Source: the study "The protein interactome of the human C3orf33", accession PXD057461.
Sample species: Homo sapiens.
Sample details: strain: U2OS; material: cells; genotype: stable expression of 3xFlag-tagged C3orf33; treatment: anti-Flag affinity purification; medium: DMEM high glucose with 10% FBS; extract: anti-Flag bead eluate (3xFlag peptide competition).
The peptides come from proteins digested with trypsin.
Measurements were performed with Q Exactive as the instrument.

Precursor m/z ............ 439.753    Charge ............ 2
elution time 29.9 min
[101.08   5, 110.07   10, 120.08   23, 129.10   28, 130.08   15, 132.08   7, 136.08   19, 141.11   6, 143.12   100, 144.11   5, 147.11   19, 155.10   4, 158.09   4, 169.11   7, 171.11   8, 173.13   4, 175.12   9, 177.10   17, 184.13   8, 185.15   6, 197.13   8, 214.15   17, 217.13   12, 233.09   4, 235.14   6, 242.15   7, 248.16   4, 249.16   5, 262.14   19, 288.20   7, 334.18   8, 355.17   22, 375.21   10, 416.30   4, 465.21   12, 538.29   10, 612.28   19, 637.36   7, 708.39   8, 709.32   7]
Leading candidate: [Carbamidomethyl]-LAVYIDK
Conf.: good, 90%
Modifications: carbamidomethylation on the N-terminus
Molecular formula: C41H67N9O12
Calculated mass: 877.4909 Da
Backbone bonds with an ion: 5 of 6
Source protein: Lamin-B1 (LMNB1, P20700)
Neutral mass: 877.491 Da
Assigned peaks:
  143.12 a1
  147.11 y1
  262.14 y2
  136.08 Y immonium
  214.15 a2
  130.08 y1-NH3
  538.29 y4
  334.18 int(AVY)
  708.39 y6
  171.11 b1
  242.15 b2
  637.36 y5